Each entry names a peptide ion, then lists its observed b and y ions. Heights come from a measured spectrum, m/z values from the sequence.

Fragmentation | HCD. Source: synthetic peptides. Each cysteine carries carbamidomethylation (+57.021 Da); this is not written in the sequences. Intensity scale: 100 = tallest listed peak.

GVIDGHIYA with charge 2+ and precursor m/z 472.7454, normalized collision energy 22
157.097 46 b2
253.118 9 y2
270.181 14 b3
366.202 1 y3
385.208 4 b4
394.701 100 y7++
428.222 3 b8++
444.235 3 y8++
503.261 2 y4
560.283 17 y5
579.289 2 b6
675.310 64 y6
692.373 10 b7
788.394 100 y7
855.436 9 b8

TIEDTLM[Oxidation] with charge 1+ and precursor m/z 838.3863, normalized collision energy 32
166.053 100 y1
215.139 64 b2
279.137 77 y2
344.182 14 b3
380.185 12 y3
459.209 30 b4
495.212 7 y4
560.256 29 b5
624.255 5 y5

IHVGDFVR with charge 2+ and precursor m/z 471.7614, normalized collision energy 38
175.119 62 y1
251.150 100 b2
274.187 6 y2
350.219 12 b3
415.219 6 y7++
421.256 64 y3
536.283 5 y4
593.304 79 y5
692.373 64 y6

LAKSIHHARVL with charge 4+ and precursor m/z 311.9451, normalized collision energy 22
298.187 18 y5++
338.870 1 b9+++
354.217 8 y9+++
366.717 13 y6++
371.893 8 b10+++
377.896 100 y10+++
387.271 2 y3
423.259 2 y7++
458.309 9 y4
466.775 50 y8++
530.822 10 y9++
595.367 8 y5
732.426 1 y6

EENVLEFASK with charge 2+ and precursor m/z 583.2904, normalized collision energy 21
147.113 4 y1
234.145 9 y2
259.092 12 b2
305.182 8 y3
373.135 8 b3
452.250 21 y4
454.248 3 y8++
472.204 9 b4
518.769 1 y9++
581.293 44 y5
585.288 2 b5
694.377 100 y6
793.445 11 y7
907.488 22 y8

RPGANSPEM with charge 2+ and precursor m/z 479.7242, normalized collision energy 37
150.058 51 y1
248.635 2 b5++
254.161 7 b2
279.101 3 y2
292.151 10 b6++
311.183 3 b3
340.677 2 b7++
376.154 13 y3
382.220 9 b4
496.263 32 b5
583.295 100 b6
680.347 2 b7
809.390 43 b8